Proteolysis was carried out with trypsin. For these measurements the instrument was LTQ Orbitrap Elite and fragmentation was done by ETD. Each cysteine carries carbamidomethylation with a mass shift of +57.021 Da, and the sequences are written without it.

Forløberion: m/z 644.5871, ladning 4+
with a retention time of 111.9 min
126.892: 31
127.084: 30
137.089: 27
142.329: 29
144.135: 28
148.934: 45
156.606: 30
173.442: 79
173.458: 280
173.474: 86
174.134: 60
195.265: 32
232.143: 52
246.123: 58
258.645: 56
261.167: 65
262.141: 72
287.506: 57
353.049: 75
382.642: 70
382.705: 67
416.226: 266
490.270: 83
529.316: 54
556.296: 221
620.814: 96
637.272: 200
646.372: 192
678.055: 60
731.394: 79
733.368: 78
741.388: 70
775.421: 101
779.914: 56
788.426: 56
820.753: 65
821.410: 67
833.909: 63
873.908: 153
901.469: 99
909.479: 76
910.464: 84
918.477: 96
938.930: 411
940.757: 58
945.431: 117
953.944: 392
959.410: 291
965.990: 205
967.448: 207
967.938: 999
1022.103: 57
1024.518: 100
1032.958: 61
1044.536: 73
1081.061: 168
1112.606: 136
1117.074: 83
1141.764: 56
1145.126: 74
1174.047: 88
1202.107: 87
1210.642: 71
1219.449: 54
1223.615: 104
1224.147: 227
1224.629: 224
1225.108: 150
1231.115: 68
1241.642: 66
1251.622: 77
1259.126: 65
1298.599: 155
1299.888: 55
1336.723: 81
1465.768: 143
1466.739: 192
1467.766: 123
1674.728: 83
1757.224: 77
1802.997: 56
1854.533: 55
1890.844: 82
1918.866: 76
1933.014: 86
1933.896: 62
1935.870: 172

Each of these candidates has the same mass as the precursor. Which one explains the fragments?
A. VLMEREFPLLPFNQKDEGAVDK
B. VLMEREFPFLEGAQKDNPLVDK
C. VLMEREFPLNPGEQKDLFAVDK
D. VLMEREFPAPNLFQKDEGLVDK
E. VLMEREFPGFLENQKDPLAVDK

Final answer: E, VLMEREFPGFLENQKDPLAVDK.

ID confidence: secure, 99%
Annotated peaks: 246.123 z_2, 262.141 y_2, 416.226 z_4, 490.270 c_4, 529.316 z_5, 556.296 z_10^2, 620.814 z_11^2, 646.372 c_5, 733.368 c_12^2, 741.388 z_7, 775.421 c_6, 820.753 z_21^3, 901.469 z_16^2, 918.477 c_15^2, 965.990 z_17^2, 1024.518 c_17^2, 1081.061 c_18^2, 1223.615 c_10, 1241.642 z_11+H, 1336.723 c_11, 1465.768 c_12